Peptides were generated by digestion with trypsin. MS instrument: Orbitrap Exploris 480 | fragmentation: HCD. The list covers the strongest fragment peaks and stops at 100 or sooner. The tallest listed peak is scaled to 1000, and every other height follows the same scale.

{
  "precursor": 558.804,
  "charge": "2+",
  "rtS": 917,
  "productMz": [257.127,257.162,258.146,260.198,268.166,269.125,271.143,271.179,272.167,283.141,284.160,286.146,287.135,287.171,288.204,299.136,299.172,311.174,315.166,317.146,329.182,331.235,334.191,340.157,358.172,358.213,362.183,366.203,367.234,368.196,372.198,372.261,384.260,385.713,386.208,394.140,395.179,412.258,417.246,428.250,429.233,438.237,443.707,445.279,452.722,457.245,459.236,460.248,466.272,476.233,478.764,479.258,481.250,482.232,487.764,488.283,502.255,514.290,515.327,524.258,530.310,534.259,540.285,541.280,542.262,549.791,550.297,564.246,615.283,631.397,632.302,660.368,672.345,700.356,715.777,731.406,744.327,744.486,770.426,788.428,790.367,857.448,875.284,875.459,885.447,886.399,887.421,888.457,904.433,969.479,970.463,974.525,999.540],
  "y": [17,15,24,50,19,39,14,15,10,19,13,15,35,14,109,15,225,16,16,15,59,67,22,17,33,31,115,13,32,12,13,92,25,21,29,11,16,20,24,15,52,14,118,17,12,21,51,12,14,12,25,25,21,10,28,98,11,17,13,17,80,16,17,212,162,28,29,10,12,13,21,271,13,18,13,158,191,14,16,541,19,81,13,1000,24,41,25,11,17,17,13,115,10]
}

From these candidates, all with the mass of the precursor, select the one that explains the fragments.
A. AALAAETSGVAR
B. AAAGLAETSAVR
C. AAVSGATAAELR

Select C (AAVSGATAAELR). Matching the b and y ions to the spectrum gives 2 for A, 3 for B and 15 for C.

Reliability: very high, 99%
Peak identities:
| m/z | ion |
|---|---|
| 258.146 | AVS internal |
| 271.179 | y2-NH3 |
| 288.204 | y2 |
| 311.174 | b4-H2O |
| 315.166 | AVSG internal |
| 317.146 | SGAT internal |
| 329.182 | b4 |
| 366.203 | y7++ |
| 368.196 | b5-H2O |
| 385.713 | y8-H2O++ |
| 386.208 | b5 |
| 417.246 | y3 |
| 429.233 | y9-H2O++ |
| 438.237 | y9++ |
| 457.245 | b6 |
| 478.764 | y10-H2O++ |
| 479.258 | y10-NH3++ |
| 487.764 | y10++ |
| 488.283 | y4 |
| 540.285 | b7-H2O |
| 550.297 | p-NH3++ |
| 660.368 | y6 |
| 700.356 | b9 |
| 731.406 | y7 |
| 788.428 | y8 |
| 857.448 | y9-H2O |
| 875.459 | y9 |
| 974.525 | y10 |